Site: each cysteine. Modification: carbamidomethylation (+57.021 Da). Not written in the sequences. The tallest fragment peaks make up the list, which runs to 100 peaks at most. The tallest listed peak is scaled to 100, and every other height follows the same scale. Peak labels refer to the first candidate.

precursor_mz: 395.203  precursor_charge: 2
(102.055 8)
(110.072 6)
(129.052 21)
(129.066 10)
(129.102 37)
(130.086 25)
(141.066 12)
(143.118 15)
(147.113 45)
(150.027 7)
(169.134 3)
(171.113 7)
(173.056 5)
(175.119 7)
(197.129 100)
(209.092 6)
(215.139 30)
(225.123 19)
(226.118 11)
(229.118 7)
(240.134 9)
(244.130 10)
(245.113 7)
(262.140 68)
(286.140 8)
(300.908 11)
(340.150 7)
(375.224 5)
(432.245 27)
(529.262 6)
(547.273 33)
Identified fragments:
147.113  y(1)
262.140  y(2)
375.224  y(3)
432.245  y(4)
547.273  y(5)
129.102  y(1)-H2O
130.086  y(1)-NH3
244.130  y(2)-H2O
245.113  y(2)-NH3
529.262  y(5)-H2O
225.123  b(2)-H2O
340.150  b(3)-H2O
102.055  a(1)
215.139  a(2)
143.118  internal GI-CO
171.113  internal GI
173.056  internal DG
229.118  internal LD
286.140  internal LDG
Possible peptides:
- ELDGIDK	secure, 99%
Theoretical neutral mass: 788.3916 Da
Protein: Amino acid transporter heavy chain SLC3A1 (Slc3a1, Q64319)
Residues: 582-588
Taxon: Rattus norvegicus
Order taken from the database: E1-L2

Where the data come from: Species of origin: Rattus norvegicus. Experimental condition: method: nanoLC-MS/MS, data-dependent acquisition, label-free. Digestion of the proteins employed trypsin.